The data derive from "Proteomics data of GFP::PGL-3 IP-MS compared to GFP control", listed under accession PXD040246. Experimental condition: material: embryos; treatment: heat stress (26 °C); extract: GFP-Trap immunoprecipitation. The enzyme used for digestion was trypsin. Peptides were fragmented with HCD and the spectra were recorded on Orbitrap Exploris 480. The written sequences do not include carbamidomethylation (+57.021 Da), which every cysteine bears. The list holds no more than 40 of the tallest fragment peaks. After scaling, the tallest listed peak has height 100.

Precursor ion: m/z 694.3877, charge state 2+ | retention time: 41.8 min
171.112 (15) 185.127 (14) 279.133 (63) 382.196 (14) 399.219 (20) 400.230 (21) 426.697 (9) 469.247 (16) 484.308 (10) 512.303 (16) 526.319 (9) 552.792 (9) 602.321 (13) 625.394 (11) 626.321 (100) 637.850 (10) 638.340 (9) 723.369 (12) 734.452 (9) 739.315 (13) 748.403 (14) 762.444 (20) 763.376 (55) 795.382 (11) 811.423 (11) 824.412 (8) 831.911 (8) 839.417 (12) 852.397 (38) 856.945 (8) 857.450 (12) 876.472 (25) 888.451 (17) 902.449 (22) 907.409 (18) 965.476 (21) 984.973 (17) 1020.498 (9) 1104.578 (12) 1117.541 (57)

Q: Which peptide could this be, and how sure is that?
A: LAVDLLHPEPQR
Conf.: confident

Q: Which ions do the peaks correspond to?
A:
* 171.112 = int(AV)
* 185.127 = b2
* 382.196 = y6++
* 399.219 = b4
* 400.230 = y3
* 484.308 = a5
* 512.303 = b5
* 552.792 = y9++
* 602.321 = y10++
* 625.394 = b6
* 626.321 = y5
* 637.850 = y11++
* 734.452 = a7
* 762.444 = b7
* 763.376 = y6
* 876.472 = y7
* 1104.578 = y9

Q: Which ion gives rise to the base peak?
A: That peak, m/z 626.321, is y5: the last 5 residues (PEPQR), charge 1+.

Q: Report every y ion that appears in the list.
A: y3, y5, y6, y7, y9, y10 and y11.

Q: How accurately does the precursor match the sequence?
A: The calculated m/z comes out at 694.3883, for an error of -0.8 ppm.